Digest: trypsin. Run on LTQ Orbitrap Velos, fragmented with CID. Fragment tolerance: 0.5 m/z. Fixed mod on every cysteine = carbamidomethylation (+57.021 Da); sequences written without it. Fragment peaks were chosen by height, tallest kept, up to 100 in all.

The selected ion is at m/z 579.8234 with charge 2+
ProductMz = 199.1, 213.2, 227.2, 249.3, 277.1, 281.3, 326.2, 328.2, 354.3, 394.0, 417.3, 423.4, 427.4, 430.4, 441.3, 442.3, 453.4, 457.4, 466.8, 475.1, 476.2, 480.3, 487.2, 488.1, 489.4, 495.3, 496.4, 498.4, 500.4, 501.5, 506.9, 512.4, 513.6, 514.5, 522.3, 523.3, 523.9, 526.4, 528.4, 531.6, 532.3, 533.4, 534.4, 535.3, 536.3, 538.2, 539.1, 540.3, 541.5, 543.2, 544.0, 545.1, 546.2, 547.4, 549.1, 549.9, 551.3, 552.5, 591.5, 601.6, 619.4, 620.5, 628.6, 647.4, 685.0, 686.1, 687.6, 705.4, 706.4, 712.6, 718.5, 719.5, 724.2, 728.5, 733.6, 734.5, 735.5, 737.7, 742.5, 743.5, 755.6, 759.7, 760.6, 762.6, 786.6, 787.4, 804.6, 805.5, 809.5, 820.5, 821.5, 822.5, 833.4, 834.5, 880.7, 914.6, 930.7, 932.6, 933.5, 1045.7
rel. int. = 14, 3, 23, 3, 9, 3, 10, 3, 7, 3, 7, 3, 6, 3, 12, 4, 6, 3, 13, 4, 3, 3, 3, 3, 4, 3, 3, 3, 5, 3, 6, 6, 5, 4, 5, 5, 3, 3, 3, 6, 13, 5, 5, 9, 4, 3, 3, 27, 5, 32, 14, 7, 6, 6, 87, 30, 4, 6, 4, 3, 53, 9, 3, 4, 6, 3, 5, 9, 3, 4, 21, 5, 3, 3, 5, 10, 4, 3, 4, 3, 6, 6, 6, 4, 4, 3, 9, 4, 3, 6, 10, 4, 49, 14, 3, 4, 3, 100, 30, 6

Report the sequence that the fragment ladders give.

Neutral precursor mass: 1157.632 Da, from m/z 579.8234 at charge 2+.

y series, read from the C-terminus, starting from water plus a proton (19.018):
y ion 417.3: +398.3 = a gap that this step does not resolve
y ion 532.3: +115.0 = D
y ion 619.4: +87.1 = S
y ion 718.5: +99.1 = V
y ion 833.4: +114.9 = D
y ion 932.6: +99.2 = V
y ion 1045.7: +113.1 = L/I
How far from the last y ion to MH+? 112.9 = L/I

Series: b; read from: N-terminus; start: a proton (1.007):
b2 227.2: +226.2 = perhaps E + P, or L/I + L/I (order unknown)
b3 326.2: +99.0 = V
b4 441.3: +115.1 = D
b5 540.3: +99.0 = V
b7 742.5: +202.2 = perhaps A + M, or D + S, or T + T (order unknown)
From the last b ion up to MH+ less water: 398.1 = a gap that this step does not resolve

Putting the steps together: LLVDVSD(398.3 Da). This is not a full sequence. L = Leu or Ile.

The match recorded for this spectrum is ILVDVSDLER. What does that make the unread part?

The gap of 398.3 is LER, calculated 398.228.
The whole peptide comes to 1157.629 Da, against 1157.632 measured.

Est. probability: 99%
Assigned peaks: 932.6 y8 | 619.4 y5 | 833.4 y7 | 933.5 y8 M+1 | 540.3 b5 | 227.2 b2 | 718.5 y6 | 834.5 y7 M+1 | 199.1 a2 | 466.8 y8++ | 532.3 y4 | 441.3 b4 | 326.2 b3 | 620.5 y5 M+1 | 417.3 y3 | 1045.7 y9 | 719.5 y6 M+1 | 541.5 b5 M+1 | 522.3 b5-H2O | 533.4 y4 M+1 | 442.3 b4 M+1 | 742.5 b7 | 914.6 y8-H2O